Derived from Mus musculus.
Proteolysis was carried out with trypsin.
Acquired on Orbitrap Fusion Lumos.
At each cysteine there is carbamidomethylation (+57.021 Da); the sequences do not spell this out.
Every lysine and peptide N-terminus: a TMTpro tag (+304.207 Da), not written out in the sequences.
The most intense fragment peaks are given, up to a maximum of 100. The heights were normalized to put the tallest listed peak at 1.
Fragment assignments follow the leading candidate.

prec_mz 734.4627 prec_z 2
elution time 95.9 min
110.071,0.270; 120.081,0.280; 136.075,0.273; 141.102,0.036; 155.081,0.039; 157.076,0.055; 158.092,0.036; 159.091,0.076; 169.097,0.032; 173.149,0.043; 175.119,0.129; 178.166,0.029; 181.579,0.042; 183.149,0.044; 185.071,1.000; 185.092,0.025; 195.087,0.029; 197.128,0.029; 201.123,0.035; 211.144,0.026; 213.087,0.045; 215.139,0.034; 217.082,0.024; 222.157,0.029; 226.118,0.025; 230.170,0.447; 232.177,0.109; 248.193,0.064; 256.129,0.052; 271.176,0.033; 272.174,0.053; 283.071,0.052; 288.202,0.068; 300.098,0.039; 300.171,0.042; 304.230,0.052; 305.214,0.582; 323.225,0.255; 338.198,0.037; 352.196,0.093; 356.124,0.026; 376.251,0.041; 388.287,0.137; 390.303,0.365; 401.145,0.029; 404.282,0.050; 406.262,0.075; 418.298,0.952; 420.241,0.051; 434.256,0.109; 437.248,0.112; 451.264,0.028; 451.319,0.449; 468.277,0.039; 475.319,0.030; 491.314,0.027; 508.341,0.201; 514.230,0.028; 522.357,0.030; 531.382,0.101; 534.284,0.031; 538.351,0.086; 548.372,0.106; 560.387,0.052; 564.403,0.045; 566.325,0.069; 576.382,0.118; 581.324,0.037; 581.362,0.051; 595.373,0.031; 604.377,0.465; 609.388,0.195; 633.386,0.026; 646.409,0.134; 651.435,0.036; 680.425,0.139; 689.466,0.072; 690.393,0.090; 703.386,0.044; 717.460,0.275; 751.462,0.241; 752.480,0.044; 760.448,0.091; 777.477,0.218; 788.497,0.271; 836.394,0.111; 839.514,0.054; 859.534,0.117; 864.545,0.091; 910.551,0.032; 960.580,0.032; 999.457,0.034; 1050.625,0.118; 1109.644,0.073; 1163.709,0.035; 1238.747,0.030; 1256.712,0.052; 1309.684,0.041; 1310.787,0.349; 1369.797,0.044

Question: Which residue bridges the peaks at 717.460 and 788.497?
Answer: A residue mass of 71.037, that of alanine (A), matches the observed gap of 71.037.

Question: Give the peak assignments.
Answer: imm(W) 159.09; tag ion 305.21; a1 390.30; b1 418.30; y1 451.32; y2-NH3 491.31; y2 508.34; a2 576.38; b2 604.38; y3 609.39; y4 680.43; a3 689.47; b3 717.46; y5 751.46; b4 788.50; b5 859.53; y6 864.55; b6 960.58; y7 1050.63

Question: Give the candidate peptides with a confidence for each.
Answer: LWIAATGK
Match confidence: very strong
Close rivals: nothing close

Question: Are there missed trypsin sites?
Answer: None were missed.